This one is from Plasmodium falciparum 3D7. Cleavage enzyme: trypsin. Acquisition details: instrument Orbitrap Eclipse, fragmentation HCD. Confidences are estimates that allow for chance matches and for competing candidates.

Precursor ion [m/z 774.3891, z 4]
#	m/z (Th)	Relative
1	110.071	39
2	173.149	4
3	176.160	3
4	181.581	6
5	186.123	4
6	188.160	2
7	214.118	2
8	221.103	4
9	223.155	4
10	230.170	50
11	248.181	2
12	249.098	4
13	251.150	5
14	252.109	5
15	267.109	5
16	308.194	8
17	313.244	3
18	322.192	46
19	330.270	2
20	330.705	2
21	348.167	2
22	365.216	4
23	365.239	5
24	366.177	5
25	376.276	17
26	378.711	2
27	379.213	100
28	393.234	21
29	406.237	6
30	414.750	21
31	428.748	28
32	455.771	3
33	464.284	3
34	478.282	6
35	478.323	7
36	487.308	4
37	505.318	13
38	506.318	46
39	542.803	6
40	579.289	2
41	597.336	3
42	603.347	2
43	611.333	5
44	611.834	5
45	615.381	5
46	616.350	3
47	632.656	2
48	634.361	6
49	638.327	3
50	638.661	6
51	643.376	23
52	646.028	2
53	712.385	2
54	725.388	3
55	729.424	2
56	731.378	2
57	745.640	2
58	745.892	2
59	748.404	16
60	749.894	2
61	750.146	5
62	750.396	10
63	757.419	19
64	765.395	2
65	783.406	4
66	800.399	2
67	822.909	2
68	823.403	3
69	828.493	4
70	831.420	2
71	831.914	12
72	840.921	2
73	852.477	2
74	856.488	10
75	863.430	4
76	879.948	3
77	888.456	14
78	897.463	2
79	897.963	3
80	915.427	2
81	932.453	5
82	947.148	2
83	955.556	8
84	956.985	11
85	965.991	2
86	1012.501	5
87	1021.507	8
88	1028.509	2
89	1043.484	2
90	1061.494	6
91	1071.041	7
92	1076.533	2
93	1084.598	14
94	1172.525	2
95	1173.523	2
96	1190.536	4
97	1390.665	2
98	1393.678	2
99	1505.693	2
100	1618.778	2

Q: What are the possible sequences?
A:
  [+229.1629]-YIHNVVEHLDK[+229.1629]EES[+79.9663]DNEEK[+229.1629]	0.99

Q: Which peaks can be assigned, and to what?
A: y1 = 376.276 | y2 = 505.318 | y3 = 634.361 | y4 = 748.404 | y5 = 863.430 | b1 = 393.234 | b2 = 506.318 | b3 = 643.376 | b3 2+ = 322.192 | b4 = 757.419 | b4 2+ = 379.213 | b5 = 856.488 | b5 2+ = 428.748 | b6 = 955.556 | b6 2+ = 478.282 | b7 = 1084.598 | b7 2+ = 542.803 | b8 2+ = 611.333 | b10 2+ = 725.388 | b12 3+ = 646.028 | y2-H2O = 487.308 | y3-H2O = 616.350 | y4-NH3 = 731.378 | y6-H3PO4 = 932.453 | y7-H3PO4 = 1061.494 | y8-H3PO4 = 1190.536 | y10-H3PO4 2+ = 831.914 | y11-H3PO4 2+ = 888.456 | y12-H3PO4 2+ = 956.985 | y13-H3PO4 2+ = 1021.507 | y14-H3PO4 2+ = 1071.041 | a1 = 365.239 | a2 = 478.323 | a3 = 615.381 | a4 = 729.424 | a5 = 828.493 | p-H3PO4 4+ = 749.894 | NV-CO internal = 186.123 | NV internal = 214.118 | IH-CO internal = 223.155 | EH-H2O internal = 249.098 | IH internal = 251.150 | HN internal = 252.109 | EH internal = 267.109 | VEH-H2O internal = 348.167 | VEH internal = 366.177 | imm. H = 110.071 | intact tag = 230.170 | b8 2+ 13C = 611.834 | p-H3PO4 4+ 13C = 750.146 | p-H3PO4 4+ 13C2 = 750.396

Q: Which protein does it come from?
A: Uncharacterized protein (PF3D7_0903600.1, A0A143ZVB6), residues 153 to 171.